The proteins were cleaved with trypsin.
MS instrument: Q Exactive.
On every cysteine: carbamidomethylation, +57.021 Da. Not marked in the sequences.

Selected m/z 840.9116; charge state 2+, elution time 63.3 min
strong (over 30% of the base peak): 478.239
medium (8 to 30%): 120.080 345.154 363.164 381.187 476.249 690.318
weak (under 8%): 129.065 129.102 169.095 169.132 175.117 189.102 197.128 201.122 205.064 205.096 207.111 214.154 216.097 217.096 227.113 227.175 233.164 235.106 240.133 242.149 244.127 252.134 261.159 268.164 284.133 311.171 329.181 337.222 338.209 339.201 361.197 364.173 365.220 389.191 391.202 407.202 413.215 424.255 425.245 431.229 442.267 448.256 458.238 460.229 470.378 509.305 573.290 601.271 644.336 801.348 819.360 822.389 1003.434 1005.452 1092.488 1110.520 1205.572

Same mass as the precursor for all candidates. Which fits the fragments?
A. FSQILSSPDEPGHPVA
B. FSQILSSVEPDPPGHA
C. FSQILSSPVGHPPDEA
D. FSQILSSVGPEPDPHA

B, FSQILSSVEPDPPGHA. Matches among the b and y ions: 6 for A, 12 for B, 6 for C and 8 for D.

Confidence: 99%
Ions assigned: {"227.11": "y2+ +HA", "284.13": "y3+ +G", "381.19": "y4+ +P", "478.24": "y5+ +P", "690.32": "y7+ +PD", "819.36": "y8+ +E", "1005.45": "y10+ +SV", "1092.49": "y11+ +S", "1205.57": "y12+ +L", "235.11": "b2+ +FS", "363.16": "b3+ +Q", "476.25": "b4+ +I", "801.35": "y8-H2O+", "217.10": "b2-H2O+", "345.15": "b3-H2O+", "458.24": "b4-H2O+", "207.11": "a2+", "448.26": "a4+", "201.12": "LS internal", "214.15": "QI-CO internal", "216.10": "SQ internal", "227.18": "IL internal", "242.15": "QI internal", "252.13": "PPG internal", "311.17": "SQI-H2O internal", "329.18": "SQI internal", "389.19": "PPGH internal", "442.27": "SQIL internal", "601.27": "PDPPGH internal", "120.08": "imm. F"}